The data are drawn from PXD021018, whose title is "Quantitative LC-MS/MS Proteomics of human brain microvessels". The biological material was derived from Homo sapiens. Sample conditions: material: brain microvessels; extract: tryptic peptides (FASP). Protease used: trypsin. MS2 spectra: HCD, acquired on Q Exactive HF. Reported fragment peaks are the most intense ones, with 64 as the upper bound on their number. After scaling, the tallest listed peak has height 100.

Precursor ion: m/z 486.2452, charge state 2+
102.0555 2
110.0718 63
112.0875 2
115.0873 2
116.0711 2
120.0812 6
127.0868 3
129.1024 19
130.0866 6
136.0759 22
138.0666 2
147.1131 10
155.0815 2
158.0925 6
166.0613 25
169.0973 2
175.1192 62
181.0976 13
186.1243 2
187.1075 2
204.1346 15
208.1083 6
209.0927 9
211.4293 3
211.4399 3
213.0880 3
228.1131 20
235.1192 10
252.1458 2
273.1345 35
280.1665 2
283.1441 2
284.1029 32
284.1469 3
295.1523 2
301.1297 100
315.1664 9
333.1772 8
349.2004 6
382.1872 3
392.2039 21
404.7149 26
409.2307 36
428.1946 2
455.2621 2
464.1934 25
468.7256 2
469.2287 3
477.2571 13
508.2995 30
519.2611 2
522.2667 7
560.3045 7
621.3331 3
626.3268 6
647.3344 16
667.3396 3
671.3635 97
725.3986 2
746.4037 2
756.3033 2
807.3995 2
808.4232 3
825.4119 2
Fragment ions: 175.1192 (y(1) +R), 409.2307 (y(3) +PH), 508.2995 (y(4) +V), 671.3635 (y(5) +Y), 808.4232 (y(6) +H), 404.7149 (y(6)++), 301.1297 (b(2) +YH), 464.1934 (b(3) +Y), 158.0925 (y(1)-NH3), 295.1523 (y(2)-NH3), 392.2039 (y(3)-NH3), 273.1345 (a(2)), 235.1192 (internal-PH), 110.0718 (H immonium), 112.0875 (R-NH3 immonium), 136.0759 (Y immonium)
Proposed peptide: YHYVPHR
Estimated confidence: confident
Next best: none in contention
Chemical formula: C46H62N14O10 | Mass error: -1.5 ppm | Explained intensity: 64% | Organism: Homo sapiens | Precursor neutral mass: 970.476 Da